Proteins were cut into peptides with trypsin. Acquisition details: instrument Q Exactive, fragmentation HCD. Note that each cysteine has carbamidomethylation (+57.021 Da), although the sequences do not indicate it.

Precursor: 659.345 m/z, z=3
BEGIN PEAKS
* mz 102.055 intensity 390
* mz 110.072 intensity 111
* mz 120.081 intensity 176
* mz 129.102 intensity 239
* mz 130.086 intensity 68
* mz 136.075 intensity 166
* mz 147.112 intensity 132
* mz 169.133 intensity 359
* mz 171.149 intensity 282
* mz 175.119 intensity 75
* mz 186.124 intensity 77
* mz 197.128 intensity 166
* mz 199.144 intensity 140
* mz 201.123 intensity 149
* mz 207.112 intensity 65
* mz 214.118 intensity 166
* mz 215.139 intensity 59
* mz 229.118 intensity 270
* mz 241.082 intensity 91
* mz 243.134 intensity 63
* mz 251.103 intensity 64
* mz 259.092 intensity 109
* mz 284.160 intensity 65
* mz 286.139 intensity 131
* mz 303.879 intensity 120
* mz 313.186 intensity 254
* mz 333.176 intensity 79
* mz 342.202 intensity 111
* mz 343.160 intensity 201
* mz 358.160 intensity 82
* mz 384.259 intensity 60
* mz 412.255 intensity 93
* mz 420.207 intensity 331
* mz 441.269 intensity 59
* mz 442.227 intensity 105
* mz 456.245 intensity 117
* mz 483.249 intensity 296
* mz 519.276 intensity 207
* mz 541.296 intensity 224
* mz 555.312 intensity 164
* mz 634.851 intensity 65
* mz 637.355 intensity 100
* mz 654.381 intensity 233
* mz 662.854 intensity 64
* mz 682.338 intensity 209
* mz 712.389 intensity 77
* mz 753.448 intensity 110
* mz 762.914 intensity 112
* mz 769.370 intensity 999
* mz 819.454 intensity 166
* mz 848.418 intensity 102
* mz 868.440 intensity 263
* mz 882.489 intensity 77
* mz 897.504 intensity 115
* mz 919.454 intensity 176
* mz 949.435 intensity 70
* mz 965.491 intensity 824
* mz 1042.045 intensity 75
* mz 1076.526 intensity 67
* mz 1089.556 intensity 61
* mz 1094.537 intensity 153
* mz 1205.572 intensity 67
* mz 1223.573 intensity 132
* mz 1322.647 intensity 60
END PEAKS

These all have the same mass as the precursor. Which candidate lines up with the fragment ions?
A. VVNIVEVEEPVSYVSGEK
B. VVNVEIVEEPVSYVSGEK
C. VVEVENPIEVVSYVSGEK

Choice B (VVNVEIVEEPVSYVSGEK).

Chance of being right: 99%
Fragment assignments: 147.112 is y1 | 333.176 is y3 | 420.207 is y4 | 519.276 is y5 | 682.338 is y6 | 769.370 is y7 | 868.440 is y8 | 965.491 is y9 | 483.249 is y9++ | 1094.537 is y10 | 1223.573 is y11 | 1322.647 is y12 | 199.144 is b2 | 313.186 is b3 | 412.255 is b4 | 541.296 is b5 | 654.381 is b6 | 753.448 is b7 | 882.489 is b8 | 129.102 is y1-H2O | 130.086 is y1-NH3 | 1076.526 is y10-H2O | 1205.572 is y11-H2O | 637.355 is b6-NH3 | 171.149 is a2 | 384.259 is a4 | 169.133 is int(PV-CO) | 186.124 is int(VN-CO) | 197.128 is int(PV) | 201.123 is int(VE-CO) | 214.118 is int(VN) | 215.139 is int(EI-CO) | 229.118 is int(VE) | 241.082 is int(EE-H2O) | 243.134 is int(EI) | 251.103 is int(SY) | 259.092 is int(EE) | 284.160 is int(PVS) | 342.202 is int(VEI) | 343.160 is int(NVE) | 358.160 is int(VEE) | 441.269 is int(VEIV) | 442.227 is int(VNVE) | 456.245 is int(NVEI) | 102.055 is immonium E | 136.075 is immonium Y